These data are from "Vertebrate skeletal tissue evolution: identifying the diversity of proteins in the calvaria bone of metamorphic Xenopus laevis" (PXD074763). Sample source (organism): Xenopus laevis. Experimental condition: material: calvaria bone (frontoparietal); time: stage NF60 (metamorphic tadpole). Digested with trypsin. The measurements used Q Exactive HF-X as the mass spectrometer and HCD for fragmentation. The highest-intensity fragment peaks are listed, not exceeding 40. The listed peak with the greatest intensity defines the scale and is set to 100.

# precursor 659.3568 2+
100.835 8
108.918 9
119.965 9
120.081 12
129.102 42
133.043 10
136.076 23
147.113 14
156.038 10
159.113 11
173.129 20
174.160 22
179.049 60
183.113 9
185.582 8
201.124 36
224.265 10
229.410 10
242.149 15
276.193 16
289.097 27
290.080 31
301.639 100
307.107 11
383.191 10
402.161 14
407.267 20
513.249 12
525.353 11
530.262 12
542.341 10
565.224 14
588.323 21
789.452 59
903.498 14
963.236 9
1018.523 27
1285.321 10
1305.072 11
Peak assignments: 147.113 = y1 +K, 407.267 = y3 +FL, 789.452 = y7, 903.498 = y8 +N, 1018.523 = y9 +D, 201.124 = b2 +LS, 129.102 = y1-H2O, 183.113 = b2-H2O, 173.129 = a2, 383.191 = PDAV internal, 530.262 = PDAVF internal, 120.081 = immonium F
Likeliest peptide: LSVDNPDAVFLK (prob. 99%)
Modifications: none; Molecular formula: C60H96N14O19; Calculated mass: 1316.6976 Da; Precursor mass error: +1.1 ppm